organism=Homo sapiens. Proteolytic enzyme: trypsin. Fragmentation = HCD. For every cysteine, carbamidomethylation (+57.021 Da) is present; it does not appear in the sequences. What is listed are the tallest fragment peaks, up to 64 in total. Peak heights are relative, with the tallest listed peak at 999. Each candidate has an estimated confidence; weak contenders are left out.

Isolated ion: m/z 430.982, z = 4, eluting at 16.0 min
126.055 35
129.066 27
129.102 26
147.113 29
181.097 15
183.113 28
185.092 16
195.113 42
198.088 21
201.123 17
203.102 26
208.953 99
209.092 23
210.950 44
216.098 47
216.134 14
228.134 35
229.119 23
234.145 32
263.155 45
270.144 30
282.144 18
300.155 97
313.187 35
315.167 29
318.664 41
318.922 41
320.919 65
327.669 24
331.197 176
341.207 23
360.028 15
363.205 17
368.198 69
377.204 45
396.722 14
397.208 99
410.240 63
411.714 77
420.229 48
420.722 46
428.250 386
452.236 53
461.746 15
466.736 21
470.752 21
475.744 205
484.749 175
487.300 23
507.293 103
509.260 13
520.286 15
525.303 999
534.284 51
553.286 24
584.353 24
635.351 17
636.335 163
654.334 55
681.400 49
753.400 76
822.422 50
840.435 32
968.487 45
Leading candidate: RGTHTTVSQVQPPPSK with an M+1 precursor, fairly high, 90%
Formula: C73H122N24O24 | Calculated monoisotopic mass: 1718.9064 Da | Share of listed intensity explained: 79% | Protein's organism: Homo sapiens | Order not fixed by the main ion series: R1-H4
Explained peaks: y(1)-H2O 129.10 | y(1) 147.11 | internal-TV-H2O 183.11 | internal-PS 185.09 | internal-PP 195.11 | internal-SQ-H2O 198.09 | internal-TV 201.12 | internal-TT 203.10 | internal-SQ 216.10 | y(2)-H2O 216.13 | internal-QV 228.13 | y(2) 234.15 | y(5) 2+ 263.16 | internal-PPS 282.14 | y(3)-H2O 313.19 | internal-VSQ 315.17 | b(6)-H2O 2+ 318.66 | b(6) 2+ 327.67 | y(3) 331.20 | b(7)-H2O 2+ 368.20 | b(7) 2+ 377.20 | y(4)-H2O 410.24 | b(8)-H2O 2+ 411.71 | b(8) 2+ 420.72 | y(4) 428.25 | b(4) 452.24 | b(9)-H2O 2+ 475.74 | b(9) 2+ 484.75 | y(5)-H2O 507.29 | y(5) 525.30 | b(10) 2+ 534.28 | b(5) 553.29 | y(6)-H2O 635.35 | y(6)-NH3 636.34 | b(6) 654.33 | b(7) 753.40 | b(8)-H2O 822.42 | b(8) 840.44 | b(9) 968.49